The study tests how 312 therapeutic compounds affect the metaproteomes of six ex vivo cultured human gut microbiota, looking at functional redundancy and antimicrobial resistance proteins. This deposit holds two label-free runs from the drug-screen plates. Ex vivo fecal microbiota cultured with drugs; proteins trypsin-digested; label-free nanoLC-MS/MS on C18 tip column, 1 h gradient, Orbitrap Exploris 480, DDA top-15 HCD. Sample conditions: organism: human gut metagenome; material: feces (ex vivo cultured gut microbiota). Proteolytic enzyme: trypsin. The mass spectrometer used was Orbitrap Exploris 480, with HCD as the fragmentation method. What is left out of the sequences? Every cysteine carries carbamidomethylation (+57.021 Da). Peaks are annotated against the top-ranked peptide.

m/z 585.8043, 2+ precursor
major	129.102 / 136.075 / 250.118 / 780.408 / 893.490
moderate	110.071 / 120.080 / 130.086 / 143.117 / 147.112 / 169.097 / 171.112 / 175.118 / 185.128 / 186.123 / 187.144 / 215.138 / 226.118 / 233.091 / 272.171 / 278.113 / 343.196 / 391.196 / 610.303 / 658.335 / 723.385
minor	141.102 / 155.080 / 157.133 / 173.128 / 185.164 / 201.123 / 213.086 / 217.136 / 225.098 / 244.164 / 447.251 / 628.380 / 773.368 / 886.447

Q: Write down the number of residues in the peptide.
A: Its length is 10 residues.

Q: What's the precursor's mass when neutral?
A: Subtract 1.00728 from the m/z and multiply the result by 2: 1169.594 Da.

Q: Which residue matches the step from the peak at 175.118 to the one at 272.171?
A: With a residue mass of 97.053, proline (P) matches the gap of 97.053.

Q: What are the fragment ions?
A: 175.118: y1, 272.171: y2, 610.303: y5, 723.385: y6, 780.408: y7, 893.490: y8, 447.251: y8^2, 278.113: b2, 391.196: b3, 250.118: a2, 143.117: internal LG-28, 171.112: internal LG, 173.128: internal LS-28, 201.123: internal LS, 110.071: H immonium, 136.075: Y immonium

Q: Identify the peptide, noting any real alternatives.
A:
1) NYLGLSNHPR (almost certain)

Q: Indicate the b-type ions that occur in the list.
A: b2 and b3.

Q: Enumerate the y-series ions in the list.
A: y1, y2, y5, y6, y7 and y8.